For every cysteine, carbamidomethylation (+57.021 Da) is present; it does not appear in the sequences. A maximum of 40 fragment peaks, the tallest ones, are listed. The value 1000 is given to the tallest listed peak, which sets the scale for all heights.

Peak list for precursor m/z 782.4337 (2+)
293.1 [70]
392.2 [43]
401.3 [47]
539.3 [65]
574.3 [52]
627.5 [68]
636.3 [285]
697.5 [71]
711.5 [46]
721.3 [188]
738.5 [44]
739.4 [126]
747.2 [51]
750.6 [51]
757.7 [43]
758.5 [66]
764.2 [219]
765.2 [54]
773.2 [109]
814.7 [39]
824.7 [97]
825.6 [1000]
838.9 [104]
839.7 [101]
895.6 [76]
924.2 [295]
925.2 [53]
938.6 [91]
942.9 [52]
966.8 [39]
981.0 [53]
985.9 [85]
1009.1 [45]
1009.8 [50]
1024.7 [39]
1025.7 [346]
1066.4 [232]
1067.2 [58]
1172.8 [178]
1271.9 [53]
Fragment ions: y3 = 401.3, y5 = 627.5, y7 = 825.6, y8 = 938.6, y9 = 1025.7, y10 = 1172.8, y11 = 1271.9, y11(2+) = 636.3, b2 = 293.1, b3 = 392.2, b4 = 539.3, b6 = 739.4, b6-18 = 721.3, precursor-18(2+) = 773.2
Putative IDs:
1) YEVM[Oxidation]SIPTLIVFK[Label:13C(6)15N(2)] (99%)
Modified residues: oxidation on M4 and a heavy SILAC label on K13 | Monoisotopic mass: 1562.8510 Da | Bonds covered: 7 of 12 | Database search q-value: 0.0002 | Neutral mass: 1562.853 Da | Residues the ladder does not order: Y1-E2, P7-T8, V11-K13

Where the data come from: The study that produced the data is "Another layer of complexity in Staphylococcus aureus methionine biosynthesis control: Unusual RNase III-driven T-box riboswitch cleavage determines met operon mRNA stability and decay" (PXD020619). This one is from Staphylococcus aureus subsp. aureus str. Newman. Protein digestion was performed with trypsin. Peptides were fragmented with CID. The fragment scans are low resolution (about ±0.5 m/z).